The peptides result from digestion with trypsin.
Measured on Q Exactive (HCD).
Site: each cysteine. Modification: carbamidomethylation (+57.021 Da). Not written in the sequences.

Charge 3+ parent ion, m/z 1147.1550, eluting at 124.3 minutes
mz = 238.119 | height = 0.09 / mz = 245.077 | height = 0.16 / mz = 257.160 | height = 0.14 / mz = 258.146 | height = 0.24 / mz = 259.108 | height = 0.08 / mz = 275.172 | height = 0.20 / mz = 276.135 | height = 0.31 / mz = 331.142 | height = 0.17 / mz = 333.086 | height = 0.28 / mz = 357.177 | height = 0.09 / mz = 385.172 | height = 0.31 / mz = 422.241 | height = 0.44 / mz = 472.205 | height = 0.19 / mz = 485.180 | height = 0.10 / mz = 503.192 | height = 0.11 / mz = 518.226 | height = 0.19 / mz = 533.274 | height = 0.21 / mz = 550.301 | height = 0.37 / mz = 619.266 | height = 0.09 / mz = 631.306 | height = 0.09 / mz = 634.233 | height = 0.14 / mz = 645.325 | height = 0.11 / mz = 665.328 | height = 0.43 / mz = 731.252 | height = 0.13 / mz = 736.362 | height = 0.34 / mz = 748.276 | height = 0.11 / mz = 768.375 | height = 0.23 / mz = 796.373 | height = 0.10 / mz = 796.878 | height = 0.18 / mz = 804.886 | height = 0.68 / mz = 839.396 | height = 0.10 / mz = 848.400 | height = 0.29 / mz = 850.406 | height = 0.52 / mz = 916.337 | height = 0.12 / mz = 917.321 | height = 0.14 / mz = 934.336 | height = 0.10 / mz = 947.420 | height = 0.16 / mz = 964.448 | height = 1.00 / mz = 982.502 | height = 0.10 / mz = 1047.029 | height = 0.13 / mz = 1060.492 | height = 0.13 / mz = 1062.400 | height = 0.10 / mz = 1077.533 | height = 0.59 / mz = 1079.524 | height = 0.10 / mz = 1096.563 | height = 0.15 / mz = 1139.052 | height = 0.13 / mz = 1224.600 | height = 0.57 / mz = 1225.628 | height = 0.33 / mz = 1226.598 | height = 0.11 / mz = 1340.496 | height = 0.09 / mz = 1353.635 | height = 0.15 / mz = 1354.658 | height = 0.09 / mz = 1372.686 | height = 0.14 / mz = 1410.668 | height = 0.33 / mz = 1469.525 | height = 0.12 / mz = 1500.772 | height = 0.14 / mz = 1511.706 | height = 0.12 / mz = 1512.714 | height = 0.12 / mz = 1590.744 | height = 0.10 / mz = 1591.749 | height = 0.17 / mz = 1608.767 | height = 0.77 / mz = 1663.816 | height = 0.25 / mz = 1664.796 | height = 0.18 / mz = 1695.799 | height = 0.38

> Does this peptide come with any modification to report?
No modification to report.

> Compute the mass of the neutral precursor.
Multiplying (m/z − 1.00728) by 3 gives a neutral mass of 3438.443 Da.

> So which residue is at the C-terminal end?
K (lysine).

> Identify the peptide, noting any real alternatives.
- GLCGDMNGEQYDEFQSPTGEFLNNADQFQK (99%)

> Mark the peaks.
y8+ 964.448
y14+ 1608.767
y14++ 804.886
y9+ 1077.533
y10+ 1224.600
y7+ 850.406
y3+ 422.241
y5+ 665.328
y15+ 1695.799
y4+ 550.301
y6+ 736.362
y12+ 1410.668
internal PTGE 385.172
internal FQ 276.135
y15++ 848.400
internal CGD 333.086
y2-NH3+ 258.146
y4-NH3+ 533.274
y2+ 275.172
y14-NH3++ 13C 796.878
y14-NH3+ 1591.749
b3+ 331.142
y8-NH3+ 947.420
internal DE 245.077
y11+ 1353.635
b9-NH3+ 917.321
b6+ 634.233
y2-H2O+ 257.160
b7-NH3+ 731.252
b13+ 1469.525
y13+ 13C 1512.714
y13+ 1511.706
b9-H2O+ 916.337
b7+ 748.276
b5+ 503.192
internal PTGEFL 645.325
b10+ 1062.400
b9+ 934.336
b5-H2O+ 485.180
y14-NH3++ 796.373
y15-H2O++ 839.396
y14-H2O+ 1590.744
b12+ 1340.496

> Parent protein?
Vitellogenin (NEMVEDRAFT_v1g205229, A7S177), residues 1453 to 1482.

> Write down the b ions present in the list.
b3, b5, b6, b7, b9, b10, b12 and b13.

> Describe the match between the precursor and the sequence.
Theory gives m/z 1147.1541; the error is then +0.8 ppm.